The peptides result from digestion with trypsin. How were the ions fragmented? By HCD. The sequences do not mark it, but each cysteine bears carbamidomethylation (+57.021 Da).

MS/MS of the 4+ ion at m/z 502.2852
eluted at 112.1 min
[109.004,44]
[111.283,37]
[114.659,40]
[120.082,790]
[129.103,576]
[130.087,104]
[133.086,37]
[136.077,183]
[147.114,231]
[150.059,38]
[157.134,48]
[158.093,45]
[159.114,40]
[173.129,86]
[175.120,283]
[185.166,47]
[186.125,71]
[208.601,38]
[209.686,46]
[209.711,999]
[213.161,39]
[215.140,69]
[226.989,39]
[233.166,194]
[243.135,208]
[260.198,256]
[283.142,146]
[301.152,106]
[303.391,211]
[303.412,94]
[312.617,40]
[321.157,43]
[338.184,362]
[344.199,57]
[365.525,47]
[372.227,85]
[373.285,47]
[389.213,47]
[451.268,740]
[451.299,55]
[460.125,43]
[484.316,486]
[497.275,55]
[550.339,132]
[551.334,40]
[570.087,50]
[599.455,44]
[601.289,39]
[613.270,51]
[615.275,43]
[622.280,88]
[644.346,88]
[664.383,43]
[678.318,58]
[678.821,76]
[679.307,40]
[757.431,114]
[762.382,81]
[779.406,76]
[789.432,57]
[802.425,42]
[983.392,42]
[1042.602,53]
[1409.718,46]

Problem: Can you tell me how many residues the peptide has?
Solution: 18 residues.

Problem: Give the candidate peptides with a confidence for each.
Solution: {"DGKPVFLKGSVVDNVLYR": "almost certain"}

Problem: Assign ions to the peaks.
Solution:
m/z 175.12: y1
m/z 338.18: y2
m/z 451.27: y3
m/z 550.34: y4
m/z 664.38: y5
m/z 779.41: y6
m/z 301.15: b3
m/z 497.28: b5
m/z 644.35: b6
m/z 757.43: b7
m/z 158.09: y1-17
m/z 321.16: y2-17
m/z 762.38: y6-17
m/z 283.14: b3-18
m/z 344.20: internal PVF
m/z 372.23: internal KGSV
m/z 120.08: immonium F
m/z 136.08: immonium Y

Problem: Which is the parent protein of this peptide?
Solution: Cytochrome c oxidase subunit 7A, mitochondrial (COX7A, Q9VHS2), residues 46 to 63 (shared; other genes: 1).

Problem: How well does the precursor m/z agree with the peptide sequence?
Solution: The error is +6.0 ppm relative to the theoretical m/z of 502.2822.

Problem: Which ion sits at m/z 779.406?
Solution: At m/z 779.406: y6, corresponding to the last 6 residues (DNVLYR), charge 1+.

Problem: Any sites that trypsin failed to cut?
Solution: Missed after K8; count 1.